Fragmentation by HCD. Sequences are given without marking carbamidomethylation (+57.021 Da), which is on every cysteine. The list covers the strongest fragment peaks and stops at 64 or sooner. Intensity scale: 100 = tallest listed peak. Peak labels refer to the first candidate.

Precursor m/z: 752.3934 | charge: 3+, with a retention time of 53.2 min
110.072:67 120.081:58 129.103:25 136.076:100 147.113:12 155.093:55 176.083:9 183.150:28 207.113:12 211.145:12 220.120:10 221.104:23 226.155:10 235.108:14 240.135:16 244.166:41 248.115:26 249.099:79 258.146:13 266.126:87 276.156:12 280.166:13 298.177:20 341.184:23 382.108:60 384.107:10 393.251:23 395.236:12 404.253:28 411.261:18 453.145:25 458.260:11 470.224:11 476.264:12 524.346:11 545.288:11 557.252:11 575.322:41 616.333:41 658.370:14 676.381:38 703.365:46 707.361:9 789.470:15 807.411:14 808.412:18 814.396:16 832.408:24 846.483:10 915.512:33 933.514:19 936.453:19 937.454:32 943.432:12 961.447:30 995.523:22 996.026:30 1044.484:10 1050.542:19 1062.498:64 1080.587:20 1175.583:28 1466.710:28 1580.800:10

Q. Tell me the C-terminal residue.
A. Lysine (K)

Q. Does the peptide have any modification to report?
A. No, nothing to report.

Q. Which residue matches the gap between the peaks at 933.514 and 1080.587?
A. Observed difference: 147.073. Matching residue: phenylalanine (F). Residue mass: 147.068.

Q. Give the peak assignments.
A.
266.126  b2
249.099  b2-NH3
110.072  immonium H
1062.498  y9
120.081  immonium F
703.365  y6
616.333  y5
676.381  b6
915.512  b9-H2O
961.447  y8
996.026  y18++ 13C
1175.583  y10
404.253  y3
1466.710  y13
183.150  PI-CO internal
248.115  b2-H2O
129.103  y1-H2O
832.408  y7
341.184  PDK internal
995.523  y18++
298.177  PIS internal
1080.587  b10
1050.542  y19-H2O++
933.514  b9
411.261  PISL internal
814.396  y7-H2O
789.470  b7
235.108  SF internal
658.370  b6-H2O
280.166  PIS-H2O internal
258.146  y2-H2O
211.145  PI internal
147.113  y1
476.264  b4
943.432  y8-H2O
207.113  SF-CO internal
395.236  b7++
276.156  y2
524.346  PISLL internal
470.224  PDKE internal
545.288  b5-H2O
846.483  b8
1044.484  y9-H2O

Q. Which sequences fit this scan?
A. HQPISLLGSFLTEESPDKEK (prob. 0.99)

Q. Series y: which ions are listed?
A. y1, y2, y3, y5, y6, y7, y8, y9, y10, y13 and y18.

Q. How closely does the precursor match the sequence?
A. m/z calculated: 752.3900. Resulting error: +4.5 ppm.